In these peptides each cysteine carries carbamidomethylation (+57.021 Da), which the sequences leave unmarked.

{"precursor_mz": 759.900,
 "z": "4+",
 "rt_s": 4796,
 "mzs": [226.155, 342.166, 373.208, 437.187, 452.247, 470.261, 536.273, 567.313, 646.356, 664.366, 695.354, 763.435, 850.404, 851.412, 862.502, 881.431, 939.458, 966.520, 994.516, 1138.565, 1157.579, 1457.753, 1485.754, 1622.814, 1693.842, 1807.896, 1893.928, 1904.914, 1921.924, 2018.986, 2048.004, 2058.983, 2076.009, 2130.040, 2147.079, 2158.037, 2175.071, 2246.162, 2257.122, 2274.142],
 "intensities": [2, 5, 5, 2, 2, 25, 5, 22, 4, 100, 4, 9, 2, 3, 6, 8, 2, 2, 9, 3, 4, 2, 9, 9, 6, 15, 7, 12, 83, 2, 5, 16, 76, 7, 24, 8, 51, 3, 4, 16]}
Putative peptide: YRDFLWLYNTLHANNPGVVVPPPPEK (prob. 99%)
Formula: C144H210N36O37
Monoisotopic mass: 3035.5658 Da
Matched intensity: 95%
Backbone bonds with an ion: 17 of 25
Species: Sordaria macrospora
Order taken from the database: Y1-L5, N9-L11, P24-K26
Marked peaks: 664.366: y6; 1921.924: b15; 2076.009: b17; 2175.071: b18; 470.261: y4; 2147.079: a18; 567.313: y5; 2058.983: b17-NH3; 2274.142: b19; 1807.896: b14; 1904.914: b15-NH3; 994.516: b7; 1622.814: b12; 763.435: y7; 1485.754: b11; 881.431: b6; 2158.037: b18-NH3; 1893.928: a15; 1693.842: b13; 862.502: y8; 2048.004: a17; 373.208: y3; 1157.579: b8; 695.354: b5; 2257.122: b19-NH3; 646.356: y6-H2O; 2246.162: a19; 452.247: y4-H2O; 1457.753: a11; 2018.986: b16; 966.520: a7; 437.187: int. HANN

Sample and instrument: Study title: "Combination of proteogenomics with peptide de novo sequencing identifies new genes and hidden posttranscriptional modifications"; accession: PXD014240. The biological material was derived from Sordaria macrospora. Sample details: strain: R19027 (wild type); genotype: wild type; genome: PRJNA391581; material: mycelium; time: 7 days; medium: BMM liquid medium; method: trypsin digestion, pH 8. Protease: trypsin.